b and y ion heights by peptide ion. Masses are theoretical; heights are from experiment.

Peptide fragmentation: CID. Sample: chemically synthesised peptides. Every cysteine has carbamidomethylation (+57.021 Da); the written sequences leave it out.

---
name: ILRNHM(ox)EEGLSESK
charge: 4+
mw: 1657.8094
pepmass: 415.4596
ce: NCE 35
productMz: [147.113,182.097,192.142,212.131,225.613,227.175,234.145,249.163,261.143,282.155,304.157,310.666,317.693,347.171,363.187,366.178,375.187,388.173,403.873,426.187,432.884,439.709,450.219,455.732,475.898,478.221,504.909,513.226,520.253,548.764,563.304,605.306,620.325,634.378,638.777,648.822,713.343,773.370,781.414,878.410]
intensity: [1.46,0.31,0.14,0.23,24.96,1.83,11.09,0.49,0.37,3.59,1.09,1.95,4.91,12.18,12.21,11.21,0.82,1.27,30.30,0.22,15.36,3.37,76.66,6.84,2.51,6.76,4.03,0.85,8.03,100.00,2.36,66.65,2.79,1.23,0.40,3.06,0.43,0.03,0.13,0.03]
ion: ["y1","y3²⁺","b3²⁺","b5³⁺","y4²⁺","b2","y2","b4²⁺","b6³⁺","y5²⁺","b7³⁺","y6²⁺","b5²⁺","b8³⁺","y3","b9³⁺","y7²⁺","y10³⁺","b10³⁺","y11³⁺","b11³⁺","y8²⁺","y4","b7²⁺","b12³⁺","y12³⁺","b13³⁺","y9²⁺","b8²⁺","b9²⁺","y5","b10²⁺","y6","b5","y11²⁺","b11²⁺","b12²⁺","y13²⁺","b6","y8"]

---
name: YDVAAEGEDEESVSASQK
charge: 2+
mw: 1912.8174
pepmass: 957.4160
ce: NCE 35
productMz: [279.098,362.203,378.166,433.241,449.203,520.240,520.273,540.246,619.341,649.283,697.799,706.304,706.373,733.318,768.837,818.371,835.347,835.416,875.884,950.374,964.458,1079.416,1079.485,1208.459,1208.528,1265.549,1295.491,1394.559,1394.592,1465.629,1481.591,1536.666,1552.629,1635.734,1639.661,1767.719]
intensity: [3.16,13.00,2.19,5.90,8.51,72.36,72.36,0.40,9.86,14.50,7.91,37.33,37.33,2.52,6.71,13.49,31.18,31.18,0.79,2.49,8.72,50.05,50.05,39.23,39.23,100.00,8.84,79.49,79.49,32.79,10.28,9.16,15.50,0.28,5.44,4.00]
ion: ["b2","y3","b3","y4","b4","b5","y5","y10²⁺","y6","b6","y13²⁺","b7","y7","y14²⁺","y15²⁺","y16²⁺","b8","y8","y17²⁺","b9","y9","b10","y10","b11","y11","y12","b12","b13","y13","y14","b14","y15","b15","y16","b16","b17"]

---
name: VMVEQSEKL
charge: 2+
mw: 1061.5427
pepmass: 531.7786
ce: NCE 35
productMz: [231.116,260.197,302.669,330.185,389.239,416.724,459.227,466.231,482.244,587.286,604.330,674.318,733.373,803.360,832.441,931.455,963.482]
intensity: [33.57,7.93,0.15,12.90,5.86,9.85,10.94,13.57,4.52,11.87,11.20,5.86,34.89,27.76,100.00,19.01,5.65]
ion: ["b2","y2","y5²⁺","b3","y3","y7²⁺","b4","b8²⁺","y8²⁺","b5","y5","b6","y6","b7","y7","b8","y8"]

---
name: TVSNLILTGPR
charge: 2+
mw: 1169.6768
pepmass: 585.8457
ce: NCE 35
productMz: [175.119,201.123,272.166,272.172,288.155,329.193,385.250,402.198,430.241,442.272,485.788,515.282,535.322,543.325,628.366,656.409,741.451,769.493,842.498,883.536,899.520,970.568,996.572,1069.636]
intensity: [1.33,13.84,12.26,12.26,3.26,69.29,1.78,2.16,48.05,0.89,24.30,25.20,0.88,65.82,17.22,67.38,12.77,10.53,25.56,9.31,8.40,100.00,0.63,0.08]
ion: ["y1","b2","y5²⁺","y2","b3","y3","y7²⁺","b4","y4","y8²⁺","y9²⁺","b5","y10²⁺","y5","b6","y6","b7","y7","b8","y8","b9","y9","b10","y10"]

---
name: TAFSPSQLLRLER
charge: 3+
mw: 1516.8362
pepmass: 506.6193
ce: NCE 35
productMz: [173.092,175.119,209.126,287.177,304.162,320.160,400.261,407.193,417.246,464.290,507.806,551.306,556.333,573.347,591.277,599.849,673.383,686.431,708.902,719.336,799.515,832.420,927.573,945.504,1101.605]
intensity: [5.47,0.14,0.01,0.06,0.03,1.88,0.13,1.40,0.09,0.05,0.02,0.05,8.14,0.01,0.11,11.15,100.00,0.05,0.98,0.03,0.01,0.01,0.01,0.01,0.01]
ion: ["b2","y1","y3²⁺","y4²⁺","y2","b3","y6²⁺","b4","y3","y7²⁺","y8²⁺","b10²⁺","y9²⁺","y4","b6","y10²⁺","y11²⁺","y5","y12²⁺","b7","y6","b8","y7","b9","b10"]

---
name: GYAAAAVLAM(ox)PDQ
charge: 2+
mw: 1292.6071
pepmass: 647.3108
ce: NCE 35
productMz: [221.092,262.103,292.129,359.156,363.166,434.203,505.241,506.192,577.229,604.309,690.313,717.393,788.430,789.381,860.418,931.455,935.466,1002.492,1032.518,1073.530,1147.545,1236.593]
intensity: [0.28,1.36,0.88,19.90,1.09,3.17,7.48,14.93,13.78,81.49,100.00,14.54,14.25,13.44,5.30,3.07,28.42,1.04,1.15,0.10,4.00,0.02]
ion: ["b2","y2","b3","y3","b4","b5","b6","y4","y5","b7","y6","b8","b9","y7","y8","y9","b10","y10","b11","y11","b12","y12"]

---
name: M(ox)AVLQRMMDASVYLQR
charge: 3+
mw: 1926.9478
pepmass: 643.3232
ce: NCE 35
productMz: [219.080,290.166,303.178,318.148,358.200,383.216,416.262,418.735,423.720,431.232,476.248,489.240,541.769,546.754,559.291,579.325,582.272,607.289,625.788,675.322,678.393,685.339,715.392,749.369,756.854,765.425,805.911,813.396,836.462,846.432,855.445,877.425,890.964,951.489,977.473,1082.530,1092.500,1163.537,1213.570,1250.569,1349.637,1512.701]
intensity: [5.92,3.02,5.76,19.42,6.51,5.26,16.93,4.81,7.38,3.66,2.46,11.06,6.70,37.04,6.30,89.11,33.62,15.01,65.58,5.85,27.17,11.85,4.13,19.27,13.68,34.18,100.00,14.59,12.19,9.78,56.93,11.90,9.64,17.11,4.84,5.23,2.68,2.65,0.57,1.23,1.14,0.19]
ion: ["b2","y4²⁺","y2","b3","b6²⁺","y6²⁺","y3","y7²⁺","b7²⁺","b4","y8²⁺","b8²⁺","y9²⁺","b9²⁺","b5","y4","b10²⁺","y10²⁺","b11²⁺","b12²⁺","y5","y11²⁺","b6","y12²⁺","b13²⁺","y6","y13²⁺","b14²⁺","y7","b7","y14²⁺","b15²⁺","y15²⁺","y8","b8","y9","b9","b10","y10","b11","b12","b13"]

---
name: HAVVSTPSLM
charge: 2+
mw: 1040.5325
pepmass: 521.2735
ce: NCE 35
productMz: [150.058,209.103,263.142,298.164,308.172,346.690,350.174,390.206,407.240,446.748,447.227,494.272,548.275,595.320,635.307,692.373,734.375,779.405,833.444,892.489,904.481]
intensity: [2.85,0.81,5.15,0.96,2.04,0.66,1.52,4.02,10.09,100.00,100.00,7.89,6.65,44.46,8.31,1.60,2.26,9.91,0.04,36.35,0.08]
ion: ["y1","b2","y2","b6²⁺","b3","b7²⁺","y3","b8²⁺","b4","b9²⁺","y4","b5","y5","b6","y6","b7","y7","b8","y8","b9","y9"]

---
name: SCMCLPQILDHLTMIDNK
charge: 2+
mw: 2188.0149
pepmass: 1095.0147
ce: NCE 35
productMz: [376.183,379.110,489.267,539.141,600.308,620.307,652.225,678.299,721.355,749.278,769.406,785.365,825.948,834.439,850.885,877.336,905.963,907.427,971.483,971.498,990.421,1021.962,1051.499,1086.525,1103.505,1199.609,1218.532,1312.693,1355.590,1440.752,1468.675,1537.804,1569.722,1650.888,1700.763,1810.919,1813.847,1928.874]
intensity: [9.50,2.85,6.45,5.72,0.97,8.55,7.19,1.14,13.01,2.08,13.61,2.75,4.75,9.19,3.82,5.08,14.73,4.03,37.60,37.60,15.45,4.97,14.54,24.15,1.01,27.83,6.08,12.14,8.03,4.57,14.01,100.00,12.25,8.45,10.78,2.72,20.29,20.07]
ion: ["y3","b3","y4","b4","y10²⁺","y5","b5","b11²⁺","y6","b6","y13²⁺","b13²⁺","y14²⁺","y7","b14²⁺","b7","y15²⁺","b15²⁺","y16²⁺","y8","b8","b17²⁺","y17²⁺","y9","b9","y10","b10","y11","b11","y12","b12","y13","b13","y14","b14","y15","b15","b16"]

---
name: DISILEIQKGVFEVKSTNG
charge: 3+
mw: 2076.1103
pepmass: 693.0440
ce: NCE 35
productMz: [229.118,291.130,303.166,316.150,378.162,429.234,441.222,490.756,506.257,519.267,542.318,549.314,583.314,598.848,605.325,647.344,703.886,734.368,736.903,768.407,784.445,786.438,824.949,850.485,881.436,881.491,894.001,912.504,925.007,944.525,980.505,981.549,1001.546,1037.526,1040.599,1097.620,1165.621,1196.688,1343.757,1472.800,1571.868]
intensity: [11.32,1.85,3.54,6.74,6.99,11.17,36.47,10.91,30.83,11.24,29.10,34.84,16.85,89.70,87.01,45.83,19.73,32.67,25.44,40.28,18.55,38.75,45.17,16.69,84.47,84.47,9.96,37.01,100.00,84.47,3.94,8.90,10.19,5.61,9.38,24.08,1.73,41.97,1.65,0.32,0.39]
ion: ["b2","y3","y6²⁺","b3","y4","b4","y8²⁺","y9²⁺","y5","y10²⁺","b5","b10²⁺","y11²⁺","b11²⁺","y6","y12²⁺","y13²⁺","y7","b13²⁺","y14²⁺","b7","b14²⁺","y15²⁺","b15²⁺","y8","y16²⁺","b16²⁺","b8","y17²⁺","b17²⁺","y9","y18²⁺","b18²⁺","y10","b9","b10","y11","b11","b12","b13","b14"]

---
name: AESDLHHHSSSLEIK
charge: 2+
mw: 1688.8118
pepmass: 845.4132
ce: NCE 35
productMz: [260.197,288.119,382.213,389.239,403.146,502.324,507.723,516.230,551.239,587.802,589.356,594.755,644.344,651.297,653.289,676.388,701.857,715.818,745.373,763.420,772.360,790.348,900.479,927.407,1014.439,1037.537,1101.471,1174.596,1188.503,1287.680,1301.587,1402.707,1430.630,1489.739,1543.714]
intensity: [3.28,0.93,0.38,5.99,2.15,1.57,0.62,2.56,4.21,12.62,4.10,2.73,27.17,5.93,21.19,6.45,10.80,100.00,43.58,41.94,65.53,21.08,30.42,15.52,6.26,41.99,1.36,15.42,1.51,1.05,6.20,0.85,18.36,1.42,3.15]
ion: ["y2","b3","y7²⁺","y3","b4","y4","b9²⁺","b5","b10²⁺","y10²⁺","y5","b11²⁺","y11²⁺","b12²⁺","b6","y6","y12²⁺","b13²⁺","y13²⁺","y7","b14²⁺","b7","y8","b8","b9","y9","b10","y10","b11","y11","b12","y12","b13","y13","b14"]

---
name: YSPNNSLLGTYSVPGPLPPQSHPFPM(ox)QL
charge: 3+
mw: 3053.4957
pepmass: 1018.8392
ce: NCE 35
productMz: [407.196,462.198,486.734,504.249,576.241,599.290,647.816,651.317,663.273,748.370,752.884,776.357,781.395,829.922,879.456,885.429,889.441,922.972,946.463,972.461,1004.503,1047.510,1055.027,1100.519,1196.622,1197.572,1202.600,1210.574,1240.138,1294.625,1297.606,1324.661,1396.674,1398.178,1402.707,1462.208,1493.727,1504.762,1550.749,1561.783,1647.801,1658.836,1757.904,1760.885,1844.936]
intensity: [0.08,0.21,0.43,3.71,0.23,0.27,15.76,0.22,0.15,1.30,2.00,1.04,1.64,100.00,5.40,0.82,2.88,5.79,0.97,1.12,6.34,1.77,0.38,0.04,0.34,1.22,0.05,1.90,0.72,7.67,2.48,0.22,25.95,14.58,0.28,0.20,0.32,0.22,0.53,0.17,0.04,1.37,0.08,4.48,0.03]
ion: ["y3","b4","y8²⁺","y4","b5","y10²⁺","y11²⁺","y5","b6","y6","y13²⁺","b7","y14²⁺","y15²⁺","y16²⁺","y7","b8","y17²⁺","b9","y8","y18²⁺","b10","y19²⁺","y9","y22²⁺","y10","b23²⁺","b11","y23²⁺","y11","b12","b25²⁺","b13","b26²⁺","y26²⁺","b27²⁺","b14","y13","b15","y14","b16","y15","y16","b17","y17"]

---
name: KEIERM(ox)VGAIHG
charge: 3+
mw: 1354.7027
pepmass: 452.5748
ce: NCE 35
productMz: [186.118,199.113,213.098,227.624,258.145,277.158,326.182,328.690,350.676,371.229,397.219,402.208,454.241,480.253,500.271,515.771,549.790,553.309,572.313,614.311,640.843,656.373,700.345,803.408,856.446,902.476,959.498,985.488,1030.535]
intensity: [0.10,0.18,25.73,0.37,1.75,0.53,2.89,2.65,0.28,1.23,3.59,2.38,2.04,2.13,2.37,9.90,54.30,3.73,56.64,100.00,1.79,0.83,1.68,0.33,0.19,2.74,0.11,0.23,0.96]
ion: ["b3²⁺","y4²⁺","y2","y5²⁺","b2","y6²⁺","y3","b5²⁺","y7²⁺","b3","y4","b6²⁺","y5","b8²⁺","b4","b9²⁺","y10²⁺","y6","b10²⁺","y11²⁺","b11²⁺","b5","y7","b6","y8","b7","b8","y9","b9"]

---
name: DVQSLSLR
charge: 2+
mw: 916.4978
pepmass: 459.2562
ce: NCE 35
productMz: [175.119,215.103,244.663,288.179,288.203,343.161,352.208,375.235,401.743,430.193,488.319,543.277,575.351,630.309,703.410,743.393,802.478]
intensity: [14.62,37.01,1.71,22.01,22.01,68.41,93.21,70.65,5.55,20.94,23.33,21.06,100.00,12.59,88.96,4.15,0.26]
ion: ["y1","b2","y4²⁺","y5²⁺","y2","b3","y6²⁺","y3","y7²⁺","b4","y4","b5","y5","b6","y6","b7","y7"]